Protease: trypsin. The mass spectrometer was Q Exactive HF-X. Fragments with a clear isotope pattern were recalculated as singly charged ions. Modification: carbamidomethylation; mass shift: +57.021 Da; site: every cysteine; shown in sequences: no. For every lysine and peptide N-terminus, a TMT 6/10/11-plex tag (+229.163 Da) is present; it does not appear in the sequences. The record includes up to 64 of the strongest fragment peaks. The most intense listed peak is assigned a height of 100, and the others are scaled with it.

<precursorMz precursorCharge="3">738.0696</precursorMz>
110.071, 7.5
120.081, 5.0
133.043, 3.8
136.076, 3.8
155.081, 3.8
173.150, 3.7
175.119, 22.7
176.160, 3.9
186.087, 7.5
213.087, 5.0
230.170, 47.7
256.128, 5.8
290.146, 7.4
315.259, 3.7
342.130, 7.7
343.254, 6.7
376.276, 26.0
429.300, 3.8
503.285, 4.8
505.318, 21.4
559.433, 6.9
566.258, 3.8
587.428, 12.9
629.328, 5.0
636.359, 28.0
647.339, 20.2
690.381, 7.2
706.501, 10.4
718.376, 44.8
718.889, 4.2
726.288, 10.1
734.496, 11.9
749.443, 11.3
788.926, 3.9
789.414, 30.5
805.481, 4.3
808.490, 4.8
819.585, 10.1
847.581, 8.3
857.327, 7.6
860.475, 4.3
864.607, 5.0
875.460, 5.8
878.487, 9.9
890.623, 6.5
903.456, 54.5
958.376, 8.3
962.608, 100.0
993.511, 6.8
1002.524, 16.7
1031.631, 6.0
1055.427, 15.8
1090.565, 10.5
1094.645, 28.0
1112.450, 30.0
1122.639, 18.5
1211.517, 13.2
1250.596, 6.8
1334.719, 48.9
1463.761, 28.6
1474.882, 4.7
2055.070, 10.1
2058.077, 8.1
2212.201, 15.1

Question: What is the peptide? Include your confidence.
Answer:
* KFLDCPDELMEK [near certain, 99%]

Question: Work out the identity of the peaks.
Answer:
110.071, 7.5 [n/a]
120.081, 5.0 [F immonium]
133.043, 3.8 [C(cam) immonium]
136.076, 3.8 [n/a]
155.081, 3.8 [n/a]
173.150, 3.7 [n/a]
175.119, 22.7 [n/a]
176.160, 3.9 [n/a]
186.087, 7.5 [n/a]
213.087, 5.0 [internal PD]
230.170, 47.7 [whole tag]
256.128, 5.8 [n/a]
290.146, 7.4 [n/a]
315.259, 3.7 [n/a]
342.130, 7.7 [internal PDE]
343.254, 6.7 [n/a]
376.276, 26.0 [y1]
429.300, 3.8 [n/a]
503.285, 4.8 [n/a]
505.318, 21.4 [y2]
559.433, 6.9 [a1]
566.258, 3.8 [n/a]
587.428, 12.9 [b1]
629.328, 5.0 [n/a]
636.359, 28.0 [y3]
647.339, 20.2 [n/a]
690.381, 7.2 [n/a]
706.501, 10.4 [a2]
718.376, 44.8 [n/a]
718.889, 4.2 [n/a]
726.288, 10.1 [n/a]
734.496, 11.9 [b2]
749.443, 11.3 [y4]
788.926, 3.9 [b9^2+]
789.414, 30.5 [n/a]
805.481, 4.3 [n/a]
808.490, 4.8 [n/a]
819.585, 10.1 [a3]
847.581, 8.3 [b3]
857.327, 7.6 [n/a]
860.475, 4.3 [y5-H2O]
864.607, 5.0 [n/a]
875.460, 5.8 [n/a]
878.487, 9.9 [y5]
890.623, 6.5 [n/a]
903.456, 54.5 [n/a]
958.376, 8.3 [n/a]
962.608, 100.0 [b4]
993.511, 6.8 [y6]
1002.524, 16.7 [n/a]
1031.631, 6.0 [n/a]
1055.427, 15.8 [n/a]
1090.565, 10.5 [y7]
1094.645, 28.0 [a5]
1112.450, 30.0 [n/a]
1122.639, 18.5 [b5]
1211.517, 13.2 [n/a]
1250.596, 6.8 [y8]
1334.719, 48.9 [b7]
1463.761, 28.6 [b8]
1474.882, 4.7 [n/a]
2055.070, 10.1 [n/a]
2058.077, 8.1 [n/a]
2212.201, 15.1 [p]